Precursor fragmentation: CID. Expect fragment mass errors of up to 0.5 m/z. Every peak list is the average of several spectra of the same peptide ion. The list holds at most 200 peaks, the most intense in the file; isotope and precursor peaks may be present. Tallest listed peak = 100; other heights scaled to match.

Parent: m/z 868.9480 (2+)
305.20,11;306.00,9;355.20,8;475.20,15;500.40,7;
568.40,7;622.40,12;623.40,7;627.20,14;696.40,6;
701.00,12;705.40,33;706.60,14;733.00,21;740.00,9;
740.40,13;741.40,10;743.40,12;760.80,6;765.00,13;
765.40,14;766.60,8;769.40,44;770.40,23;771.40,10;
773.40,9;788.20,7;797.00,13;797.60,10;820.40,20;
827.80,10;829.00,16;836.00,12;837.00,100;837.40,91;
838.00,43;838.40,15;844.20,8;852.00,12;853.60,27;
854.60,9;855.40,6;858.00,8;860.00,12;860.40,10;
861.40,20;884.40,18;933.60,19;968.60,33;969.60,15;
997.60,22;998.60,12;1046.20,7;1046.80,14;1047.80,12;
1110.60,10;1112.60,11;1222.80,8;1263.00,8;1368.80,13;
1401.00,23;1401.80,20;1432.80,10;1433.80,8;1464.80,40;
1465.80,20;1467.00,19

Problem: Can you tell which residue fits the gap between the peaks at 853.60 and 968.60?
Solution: Difference 115.00, in line with aspartate (D) (residue mass 115.03).

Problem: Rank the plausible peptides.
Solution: SGKPQELLDM[Oxidation]FGISAK
Confidence: 99%

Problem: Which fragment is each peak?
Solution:
mz,ion
305.20,y3+ +SAK
475.20,y5+ +GI
622.40,y6+ +F
769.40,y7+ +M[Oxidation]
884.40,y8+ +D
997.60,y9+ +L
1110.60,y10+ +L
1464.80,y13+ +PQE
733.00,y13++
797.00,y14++ +K
740.40,b7+
853.60,b8+ +L
968.60,b9+ +D
1432.80,b13+
1222.80,y11-NH3+
788.20,y14-H2O++
860.00,precursor-H2O++
623.40,y6+ isotope
770.40,y7+ isotope
854.60,b8+ isotope
969.60,b9+ isotope
998.60,y9+ isotope
1433.80,b13+ isotope
1465.80,y13+ isotope

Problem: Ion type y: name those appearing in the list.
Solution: y3, y5, y6, y7, y8, y9, y10, y13 and y14.

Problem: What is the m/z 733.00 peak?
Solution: At m/z 733.00 the ion is y13++, which denotes the last 13 residues (PQELLDMFGISAK), charge 2+.